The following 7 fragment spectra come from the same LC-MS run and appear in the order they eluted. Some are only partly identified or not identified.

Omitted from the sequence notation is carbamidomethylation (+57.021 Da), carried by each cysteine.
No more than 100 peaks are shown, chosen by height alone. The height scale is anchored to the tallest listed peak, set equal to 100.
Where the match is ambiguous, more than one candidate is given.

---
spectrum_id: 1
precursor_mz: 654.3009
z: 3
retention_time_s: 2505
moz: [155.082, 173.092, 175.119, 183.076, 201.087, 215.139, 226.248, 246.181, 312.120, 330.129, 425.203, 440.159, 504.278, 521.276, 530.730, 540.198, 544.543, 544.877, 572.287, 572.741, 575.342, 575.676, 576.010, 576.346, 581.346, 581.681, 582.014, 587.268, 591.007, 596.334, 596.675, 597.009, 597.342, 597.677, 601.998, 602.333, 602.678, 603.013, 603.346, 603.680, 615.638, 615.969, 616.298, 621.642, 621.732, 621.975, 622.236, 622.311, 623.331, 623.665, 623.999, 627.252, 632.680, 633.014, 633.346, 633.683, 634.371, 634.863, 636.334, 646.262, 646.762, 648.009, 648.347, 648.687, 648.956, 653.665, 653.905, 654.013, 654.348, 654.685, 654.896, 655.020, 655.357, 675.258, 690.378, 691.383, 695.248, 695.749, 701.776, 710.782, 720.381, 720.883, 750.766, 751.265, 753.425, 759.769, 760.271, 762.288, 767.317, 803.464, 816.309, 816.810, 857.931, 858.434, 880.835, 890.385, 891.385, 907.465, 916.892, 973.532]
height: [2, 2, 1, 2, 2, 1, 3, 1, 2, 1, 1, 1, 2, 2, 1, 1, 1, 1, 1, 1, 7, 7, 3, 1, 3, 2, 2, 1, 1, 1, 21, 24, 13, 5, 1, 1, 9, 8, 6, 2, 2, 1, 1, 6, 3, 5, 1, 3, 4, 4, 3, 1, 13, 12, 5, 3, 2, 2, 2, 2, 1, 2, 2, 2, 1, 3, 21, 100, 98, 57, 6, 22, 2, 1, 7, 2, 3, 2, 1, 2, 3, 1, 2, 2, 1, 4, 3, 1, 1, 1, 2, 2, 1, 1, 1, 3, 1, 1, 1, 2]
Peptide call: KSNDDDSKS[Phospho]TISVLSER (confidence 90%) / KSNDDDSKST[Phospho]ISVLSER (confidence 5%)
Order taken from the database: S2-D6, S9-T10, S12-V13, L14-E16
Peak annotations (first sequence): 175.12: y1 | 504.28: y4 | 530.73: b10-H3PO4++ | 587.27: b11-H3PO4++ | 621.64: p-H3PO4+++ | 621.98: p-H3PO4+++ iso1 | 622.31: p-H3PO4+++ iso2 | 627.25: b11-H2O++ | 675.26: b6 | 690.38: y6 | 691.38: y6 iso1 | 762.29: b7 | 803.46: y7 | 890.39: b8 | 891.39: b8 iso1 | 916.89: y16++ | 973.53: y9-H3PO4

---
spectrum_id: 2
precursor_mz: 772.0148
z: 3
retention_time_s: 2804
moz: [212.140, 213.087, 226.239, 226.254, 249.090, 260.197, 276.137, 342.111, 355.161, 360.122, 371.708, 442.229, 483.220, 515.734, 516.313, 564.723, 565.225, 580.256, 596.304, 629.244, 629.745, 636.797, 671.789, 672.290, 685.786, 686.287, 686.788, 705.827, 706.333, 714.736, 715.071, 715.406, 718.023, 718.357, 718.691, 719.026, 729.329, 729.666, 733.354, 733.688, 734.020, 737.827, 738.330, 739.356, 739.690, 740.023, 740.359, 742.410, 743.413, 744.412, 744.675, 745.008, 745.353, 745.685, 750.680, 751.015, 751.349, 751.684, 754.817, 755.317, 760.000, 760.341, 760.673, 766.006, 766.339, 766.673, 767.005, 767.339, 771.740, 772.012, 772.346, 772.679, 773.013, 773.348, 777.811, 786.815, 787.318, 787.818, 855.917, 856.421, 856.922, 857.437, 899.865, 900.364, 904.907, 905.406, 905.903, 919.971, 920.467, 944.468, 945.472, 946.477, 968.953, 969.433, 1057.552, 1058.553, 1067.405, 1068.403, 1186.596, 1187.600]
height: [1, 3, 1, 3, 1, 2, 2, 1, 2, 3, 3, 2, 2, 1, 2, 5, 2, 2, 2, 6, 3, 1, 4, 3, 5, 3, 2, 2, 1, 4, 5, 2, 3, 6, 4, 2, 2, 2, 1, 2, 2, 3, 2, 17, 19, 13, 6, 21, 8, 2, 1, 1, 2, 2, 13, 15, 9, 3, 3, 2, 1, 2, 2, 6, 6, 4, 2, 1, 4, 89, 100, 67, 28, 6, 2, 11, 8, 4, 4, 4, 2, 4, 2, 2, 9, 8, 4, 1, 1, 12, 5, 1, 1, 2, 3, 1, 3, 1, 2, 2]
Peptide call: [Acetyl]-STM[Oxidation]KPS[Phospho]RSDEISDPEQQIK (confidence 50%) / [Acetyl]-STM[Oxidation]KPSRS[Phospho]DEISDPEQQIK (confidence 50%)
Peak annotations (first sequence): 213.09: b2-H2O | 249.09: internal TM[Oxidation] | 260.20: y2 | 276.14: internal M[Oxidation]K | 355.16: internal PEQ | 360.12: b3-H2O | 371.71: y6++ | 442.23: b4-CH4SO | 483.22: internal PEQQ | 515.73: b9-H3PO4++ | 516.31: y4 | 564.72: b9++ | 565.23: b9++ iso1 | 580.26: b10-H3PO4++ | 596.30: internal PEQQI | 629.24: b10++ | 629.75: b10++ iso1 | 636.80: b11-H3PO4++ | 685.79: b11++ | 686.29: b11++ iso1 | 686.79: b11++ iso2 | 737.83: b13-H3PO4++ | 738.33: b13-H3PO4++ iso1 | 739.36: p-H3PO4+++ | 739.69: p-H3PO4+++ iso1 | 740.02: p-H3PO4+++ iso2 | 740.36: p-H3PO4+++ iso3 | 742.41: y6 | 743.41: y6 iso1 | 744.41: y6 iso2 | 750.68: p-CH4SO+++ | 751.02: p-CH4SO+++ iso1 | 751.35: p-CH4SO+++ iso2 | 751.68: p-CH4SO+++ iso3 | 766.01: p-H2O+++ | 766.34: p-H2O+++ iso1 | 766.67: p-H2O+++ iso2 | 767.01: p-H2O+++ iso3 | 772.01: p+++ | 772.35: p+++ iso1 | 772.68: p+++ iso2 | 773.01: p+++ iso3 | 777.81: b13-H2O++ | 786.82: b13++ | 787.32: b13++ iso1 | 787.82: b13++ iso2 | 855.92: y15-H3PO4++ | 856.42: y15-H3PO4++ iso1 | 856.92: y15-H3PO4++ iso2 | 857.44: y7 | 899.87: b15++ | 900.36: b15++ iso1 | 904.91: y15++ | 905.41: y15++ iso1 | 905.90: y15++ iso2 | 919.97: y16-H3PO4++ | 920.47: y16-H3PO4++ iso1 | 944.47: y8 | 945.47: y8 iso1 | 946.48: y8 iso2 | 968.95: y16++ | 1057.55: y9 | 1058.55: y9 iso1 | 1186.60: y10 | 1187.60: y10 iso1

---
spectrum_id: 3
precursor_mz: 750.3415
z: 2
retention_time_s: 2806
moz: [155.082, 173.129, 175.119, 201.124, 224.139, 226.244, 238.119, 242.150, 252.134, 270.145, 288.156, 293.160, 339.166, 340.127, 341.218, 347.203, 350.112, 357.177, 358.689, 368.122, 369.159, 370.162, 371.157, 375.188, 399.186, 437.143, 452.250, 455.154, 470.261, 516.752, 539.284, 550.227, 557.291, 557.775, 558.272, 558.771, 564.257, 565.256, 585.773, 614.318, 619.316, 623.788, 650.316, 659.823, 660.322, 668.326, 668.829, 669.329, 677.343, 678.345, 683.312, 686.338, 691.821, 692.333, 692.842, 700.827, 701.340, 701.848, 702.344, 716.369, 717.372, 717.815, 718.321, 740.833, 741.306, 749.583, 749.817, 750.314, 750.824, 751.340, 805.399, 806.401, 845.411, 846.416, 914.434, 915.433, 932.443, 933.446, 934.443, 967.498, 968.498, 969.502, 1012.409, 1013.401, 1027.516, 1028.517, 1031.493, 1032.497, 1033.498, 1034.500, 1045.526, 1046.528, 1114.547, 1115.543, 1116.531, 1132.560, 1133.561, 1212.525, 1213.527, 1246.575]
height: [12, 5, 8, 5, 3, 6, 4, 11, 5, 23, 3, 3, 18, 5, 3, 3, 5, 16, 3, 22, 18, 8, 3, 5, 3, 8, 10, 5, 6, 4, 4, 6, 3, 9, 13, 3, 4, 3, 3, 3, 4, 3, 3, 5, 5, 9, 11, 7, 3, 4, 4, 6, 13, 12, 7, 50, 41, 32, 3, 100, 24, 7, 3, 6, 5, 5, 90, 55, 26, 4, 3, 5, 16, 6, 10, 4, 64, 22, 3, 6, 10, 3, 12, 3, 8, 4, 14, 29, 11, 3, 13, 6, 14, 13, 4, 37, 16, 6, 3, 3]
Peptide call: SSIS[Phospho]ISEPGSQTAR (confidence 35%) / S[Phospho]SISISEPGSQTAR (confidence 35%) / SS[Phospho]ISISEPGSQTAR (confidence 25%)
Peak annotations (first sequence): 155.08: internal PG | 173.13: internal SI-CO | 175.12: y1 | 201.12: internal SI | 270.15: b3-H2O | 288.16: b3 | 347.20: y3 | 350.11: internal SIS[Phospho]-H2O | 357.18: b4-H3PO4 | 358.69: y7++ | 368.12: internal SIS[Phospho] | 371.16: internal SEPG | 437.14: b4-H2O | 455.15: b4 | 470.26: b5-H3PO4 | 550.23: b5-H2O | 557.29: b6-H3PO4 | 557.78: y11-H3PO4++ | 614.32: y12-H3PO4++ | 619.32: y6 | 686.34: b7-H3PO4 | 716.37: y7 | 717.37: y7 iso1 | 845.41: y8 | 846.42: y8 iso1 | 914.43: y9-H2O | 915.43: y9-H2O iso1 | 932.44: y9 | 933.45: y9 iso1 | 934.44: y9 iso2 | 1027.52: y10-H2O | 1028.52: y10-H2O iso1 | 1045.53: y10 | 1046.53: y10 iso1 | 1114.55: y11-H3PO4 | 1115.54: y11-H3PO4 iso1 | 1212.53: y11 | 1213.53: y11 iso1

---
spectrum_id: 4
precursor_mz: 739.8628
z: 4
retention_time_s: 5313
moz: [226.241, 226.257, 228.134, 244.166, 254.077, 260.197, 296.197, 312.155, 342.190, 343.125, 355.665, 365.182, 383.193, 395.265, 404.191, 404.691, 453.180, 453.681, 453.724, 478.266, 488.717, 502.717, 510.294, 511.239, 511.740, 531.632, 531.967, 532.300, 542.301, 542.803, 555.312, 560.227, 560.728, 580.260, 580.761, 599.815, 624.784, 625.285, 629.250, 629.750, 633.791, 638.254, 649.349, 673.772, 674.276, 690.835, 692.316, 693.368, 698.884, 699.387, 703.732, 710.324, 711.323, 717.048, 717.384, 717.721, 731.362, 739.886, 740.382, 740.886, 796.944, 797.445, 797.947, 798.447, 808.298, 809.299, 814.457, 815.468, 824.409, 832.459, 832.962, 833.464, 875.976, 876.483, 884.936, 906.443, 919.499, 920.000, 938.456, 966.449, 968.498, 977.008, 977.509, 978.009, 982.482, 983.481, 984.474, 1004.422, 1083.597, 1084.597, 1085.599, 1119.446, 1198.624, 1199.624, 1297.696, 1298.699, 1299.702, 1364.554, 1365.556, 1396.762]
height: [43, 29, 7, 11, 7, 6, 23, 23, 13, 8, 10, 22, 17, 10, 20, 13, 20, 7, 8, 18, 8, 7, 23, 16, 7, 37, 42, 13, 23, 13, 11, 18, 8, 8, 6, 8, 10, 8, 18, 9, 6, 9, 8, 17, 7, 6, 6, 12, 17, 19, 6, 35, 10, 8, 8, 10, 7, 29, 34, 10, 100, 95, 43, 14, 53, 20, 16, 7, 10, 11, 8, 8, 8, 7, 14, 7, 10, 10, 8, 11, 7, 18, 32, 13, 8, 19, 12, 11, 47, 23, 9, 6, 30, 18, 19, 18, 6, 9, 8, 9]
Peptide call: NRAPS[Phospho]SDPVDSSAPVVVDPNQYHAILK (confidence 75%) / NRAPSS[Phospho]DPVDSSAPVVVDPNQYHAILK (confidence 25%)
Peak annotations (first sequence): 260.20: y2 | 296.20: internal PVV | 312.16: internal DPV | 342.19: b3 | 355.67: b7-H3PO4++ | 395.27: internal PVVV | 404.19: b8-H3PO4++ | 404.69: b8-H3PO4++ iso1 | 453.18: b8++ | 453.68: b8++ iso1 | 453.72: b9-H3PO4++ | 502.72: b9++ | 510.29: internal PVVVD | 511.24: b10-H3PO4++ | 511.74: b10-H3PO4++ iso1 | 531.63: y14+++ | 531.97: y14+++ iso1 | 532.30: y14+++ iso2 | 542.30: y9++ | 542.80: y9++ iso1 | 555.31: y15+++ | 560.23: b10++ | 560.73: b10++ iso1 | 599.82: y10++ | 633.79: b13-H3PO4++ | 638.25: b12-H2O++ | 649.35: y11++ | 673.77: b13-H2O++ | 674.28: b13-H2O++ iso1 | 698.88: y12++ | 699.39: y12++ iso1 | 710.32: b7-H3PO4 | 711.32: internal PNQYHA | 717.05: y20+++ | 717.38: y20+++ iso1 | 717.72: y20+++ iso2 | 796.94: y14++ | 797.45: y14++ iso1 | 797.95: y14++ iso2 | 798.45: y14++ iso3 | 808.30: b7 | 809.30: b7 iso1 | 832.46: y15++ | 832.96: y15++ iso1 | 833.46: y15++ iso2 | 875.98: y16++ | 876.48: y16++ iso1 | 906.44: b9-H3PO4 | 919.50: y17++ | 920.00: y17++ iso1 | 968.50: y18-NH3++ | 977.01: y18++ | 977.51: y18++ iso1 | 978.01: y18++ iso2 | 1004.42: b9 | 1083.60: y9 | 1084.60: y9 iso1 | 1085.60: y9 iso2 | 1119.45: b10 | 1198.62: y10 | 1199.62: y10 iso1 | 1297.70: y11 | 1298.70: y11 iso1 | 1299.70: y11 iso2 | 1364.55: b13 | 1365.56: b13 iso1 | 1396.76: y12

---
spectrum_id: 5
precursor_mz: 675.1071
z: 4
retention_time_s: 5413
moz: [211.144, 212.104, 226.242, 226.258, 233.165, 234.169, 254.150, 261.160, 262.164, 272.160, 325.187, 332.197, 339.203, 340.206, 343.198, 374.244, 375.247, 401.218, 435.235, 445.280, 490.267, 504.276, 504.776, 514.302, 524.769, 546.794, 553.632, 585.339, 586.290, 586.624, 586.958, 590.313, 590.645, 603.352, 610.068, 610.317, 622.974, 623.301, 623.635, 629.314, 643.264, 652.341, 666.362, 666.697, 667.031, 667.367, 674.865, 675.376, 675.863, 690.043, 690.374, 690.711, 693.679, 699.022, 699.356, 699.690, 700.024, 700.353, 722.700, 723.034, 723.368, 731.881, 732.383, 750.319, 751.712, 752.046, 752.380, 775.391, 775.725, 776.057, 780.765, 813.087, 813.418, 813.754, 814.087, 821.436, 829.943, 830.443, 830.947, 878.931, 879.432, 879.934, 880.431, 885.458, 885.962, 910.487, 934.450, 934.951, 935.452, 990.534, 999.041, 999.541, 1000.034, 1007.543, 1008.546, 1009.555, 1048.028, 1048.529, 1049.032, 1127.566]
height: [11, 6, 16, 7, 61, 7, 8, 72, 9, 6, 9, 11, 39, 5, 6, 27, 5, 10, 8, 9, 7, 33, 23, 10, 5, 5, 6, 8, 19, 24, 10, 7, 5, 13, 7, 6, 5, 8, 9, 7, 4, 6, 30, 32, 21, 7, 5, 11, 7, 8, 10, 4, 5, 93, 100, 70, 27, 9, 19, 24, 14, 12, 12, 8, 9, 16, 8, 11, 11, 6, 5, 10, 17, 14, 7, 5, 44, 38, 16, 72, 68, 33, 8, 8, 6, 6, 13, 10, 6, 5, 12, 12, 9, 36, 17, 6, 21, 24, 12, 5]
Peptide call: IFLASAPLQPVNS[Phospho]SGKPPLAGHPYR (confidence 60%) / IFLASAPLQPVNSS[Phospho]GKPPLAGHPYR (confidence 40%)
Peak annotations (first sequence): 211.14: internal PL | 233.17: a2 | 234.17: a2 iso1 | 254.15: internal LAS-H2O | 261.16: b2 | 262.16: b2 iso1 | 272.16: internal LAS | 325.19: internal QPV | 332.20: internal FLA | 339.20: internal PLQ | 340.21: internal PLQ iso1 | 343.20: internal LASA | 374.24: b3 | 375.25: b3 iso1 | 435.24: y3 | 445.28: b4 | 504.28: y9++ | 504.78: y9++ iso1 | 514.30: b5-H2O | 585.34: b6-H2O | 586.29: y16+++ | 586.62: y16+++ iso1 | 586.96: y16+++ iso2 | 603.35: b6 | 610.07: y23++++ | 610.32: y23++++ iso1 | 629.31: y5 | 699.02: y19+++ | 699.36: y19+++ iso1 | 699.69: y19+++ iso2 | 700.02: y19+++ iso3 | 722.70: y20+++ | 723.03: y20+++ iso1 | 723.37: y20+++ iso2 | 731.88: y14-H3PO4++ | 732.38: y14-H3PO4++ iso1 | 751.71: y21+++ | 752.05: y21+++ iso1 | 752.38: y21+++ iso2 | 775.39: y22+++ | 775.73: y22+++ iso1 | 776.06: y22+++ iso2 | 813.09: y23+++ | 813.42: y23+++ iso1 | 813.75: y23+++ iso2 | 814.09: y23+++ iso3 | 829.94: y16-H3PO4++ | 830.44: y16-H3PO4++ iso1 | 830.95: y16-H3PO4++ iso2 | 878.93: y16++ | 879.43: y16++ iso1 | 879.93: y16++ iso2 | 880.43: y16++ iso3 | 885.46: b17-H2O++ | 885.96: b17-H2O++ iso1 | 910.49: y8 | 934.45: y17-NH3++ | 934.95: y17-NH3++ iso1 | 935.45: y17-NH3++ iso2 | 999.04: y19-H3PO4++ | 999.54: y19-H3PO4++ iso1 | 1007.54: y9 | 1008.55: y9 iso1 | 1009.56: y9 iso2 | 1048.03: y19++ | 1048.53: y19++ iso1 | 1049.03: y19++ iso2

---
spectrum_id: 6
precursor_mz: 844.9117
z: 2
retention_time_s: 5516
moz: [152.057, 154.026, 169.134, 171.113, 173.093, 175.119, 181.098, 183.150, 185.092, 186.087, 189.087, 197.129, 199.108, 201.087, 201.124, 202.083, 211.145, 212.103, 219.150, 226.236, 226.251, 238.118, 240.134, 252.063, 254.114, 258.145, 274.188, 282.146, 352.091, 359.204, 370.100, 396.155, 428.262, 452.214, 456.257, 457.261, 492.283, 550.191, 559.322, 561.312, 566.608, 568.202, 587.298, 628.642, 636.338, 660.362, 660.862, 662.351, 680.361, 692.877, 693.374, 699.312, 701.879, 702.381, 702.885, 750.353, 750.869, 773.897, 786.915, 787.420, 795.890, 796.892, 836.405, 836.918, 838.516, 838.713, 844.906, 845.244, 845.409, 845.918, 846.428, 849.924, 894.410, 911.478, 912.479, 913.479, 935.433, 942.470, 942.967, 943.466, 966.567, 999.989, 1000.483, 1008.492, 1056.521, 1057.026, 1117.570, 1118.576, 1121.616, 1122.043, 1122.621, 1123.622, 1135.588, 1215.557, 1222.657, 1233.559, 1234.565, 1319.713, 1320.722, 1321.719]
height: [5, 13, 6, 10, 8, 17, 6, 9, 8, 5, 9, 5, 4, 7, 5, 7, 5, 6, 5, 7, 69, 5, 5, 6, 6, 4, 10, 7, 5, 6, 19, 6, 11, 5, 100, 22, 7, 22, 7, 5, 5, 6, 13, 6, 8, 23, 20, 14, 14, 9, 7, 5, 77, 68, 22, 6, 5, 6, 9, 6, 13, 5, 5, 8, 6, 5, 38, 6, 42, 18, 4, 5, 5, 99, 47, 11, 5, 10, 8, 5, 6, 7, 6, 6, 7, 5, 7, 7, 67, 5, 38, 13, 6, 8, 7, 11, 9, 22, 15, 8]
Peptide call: STT[Phospho]PTPIPNLMPPSR (confidence 99%)
Protein: Coiled-coil domain-containing protein SCD2 (SCD2, Q8RWD5)
Residues: 159-173
Order taken from the database: S1-T2, P6-I7, P8-L10, P13-S14
Peak annotations: 171.11: internal PT-CO | 175.12: y1 | 181.10: internal PT-H2O | 183.15: internal PI-CO | 185.09: internal PS | 189.09: b2 | 199.11: internal PT | 211.15: internal PI | 212.10: internal PN | 282.15: internal PPS | 352.09: b3-H2O | 359.20: y3 | 370.10: b3 | 456.26: y4 | 457.26: y4 iso1 | 550.19: b5-H2O | 561.31: y10++ | 568.20: b5 | 587.30: y5 | 660.36: y12++ | 660.86: y12++ iso1 | 680.36: b7-H3PO4 | 701.88: y13-H3PO4++ | 702.38: y13-H3PO4++ iso1 | 702.89: y13-H3PO4++ iso2 | 750.87: y13++ | 844.91: p++ | 845.41: p++ iso1 | 845.92: p++ iso2 | 911.48: y8 | 912.48: y8 iso1 | 913.48: y8 iso2 | 1121.62: y10 | 1122.62: y10 iso1 | 1123.62: y10 iso2 | 1135.59: b11-H3PO4 | 1215.56: b11-H2O | 1222.66: y11 | 1233.56: b11 | 1234.57: b11 iso1 | 1319.71: y12 | 1320.72: y12 iso1 | 1321.72: y12 iso2

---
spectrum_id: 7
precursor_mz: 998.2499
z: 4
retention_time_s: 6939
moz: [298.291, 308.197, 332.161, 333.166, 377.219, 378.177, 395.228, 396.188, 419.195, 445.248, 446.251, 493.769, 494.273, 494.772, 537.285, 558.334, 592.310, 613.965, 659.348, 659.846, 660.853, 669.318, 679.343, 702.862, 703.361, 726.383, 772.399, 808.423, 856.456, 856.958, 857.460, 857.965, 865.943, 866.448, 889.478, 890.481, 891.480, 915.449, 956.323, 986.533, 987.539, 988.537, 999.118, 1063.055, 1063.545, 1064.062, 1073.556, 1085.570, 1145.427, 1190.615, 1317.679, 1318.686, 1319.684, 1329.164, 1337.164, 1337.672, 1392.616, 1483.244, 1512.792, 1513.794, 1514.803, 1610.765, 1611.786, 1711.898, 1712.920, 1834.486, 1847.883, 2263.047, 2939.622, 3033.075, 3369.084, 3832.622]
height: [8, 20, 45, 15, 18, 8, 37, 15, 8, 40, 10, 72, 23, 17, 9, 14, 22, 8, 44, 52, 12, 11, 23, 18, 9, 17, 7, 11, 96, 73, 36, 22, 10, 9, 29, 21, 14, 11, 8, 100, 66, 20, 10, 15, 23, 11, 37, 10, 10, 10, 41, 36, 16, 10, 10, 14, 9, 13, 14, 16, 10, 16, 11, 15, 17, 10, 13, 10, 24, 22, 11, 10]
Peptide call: SIMIIKPPGYQGS[Phospho]SAPASPAGSTPPLSPFSPPLSPFSGGK (confidence 60%) / SIMIIKPPGY[Phospho]QGSSAPASPAGSTPPLSPFSPPLSPFSGGK (confidence 15%) / SIMIIKPPGYQGSS[Phospho]APASPAGSTPPLSPFSPPLSPFSGGK (confidence 15%)
Protein: Dormancy-associated protein homolog 3 (At1g56220, Q8LD26)
Residues: 64-103
Peak annotations (first sequence): 308.20: internal PPL | 332.16: b3 | 333.17: b3 iso1 | 395.23: internal PPLS | 419.20: internal SPFS | 445.25: b4 | 446.25: b4 iso1 | 493.77: y10++ | 494.27: y10++ iso1 | 494.77: y10++ iso2 | 537.29: y11++ | 558.33: b5 | 592.31: y6 | 659.35: y13++ | 659.85: y13++ iso1 | 679.34: y7 | 702.86: y14++ | 703.36: y14++ iso1 | 856.46: y17++ | 856.96: y17++ iso1 | 857.46: y17++ iso2 | 857.97: y17++ iso3 | 889.48: y9 | 890.48: y9 iso1 | 891.48: y9 iso2 | 986.53: y10 | 987.54: y10 iso1 | 988.54: y10 iso2 | 1063.06: y22++ | 1073.56: y11 | 1190.62: y25++ | 1317.68: y13 | 1318.69: y13 iso1 | 1319.68: y13 iso2 | 1337.16: b27++ | 1337.67: b27++ iso1 | 1512.79: b15-H3PO4 | 1513.79: b15-H3PO4 iso1 | 1514.80: b15-H3PO4 iso2 | 1610.77: b15 | 1711.90: y17 | 1847.88: b18-H2O

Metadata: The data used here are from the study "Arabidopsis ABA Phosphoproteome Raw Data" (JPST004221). Sample source (organism): Arabidopsis thaliana. Recorded for this sample: strain: Col-0; genotype: wild type; material: shoot; treatment: abscisic acid (ABA); dose: 50 µM; time: 90 min; extract: phosphopeptide enrichment (HAMMOC). Cleavage enzyme: trypsin. How were the spectra acquired? On Q Exactive, using HCD.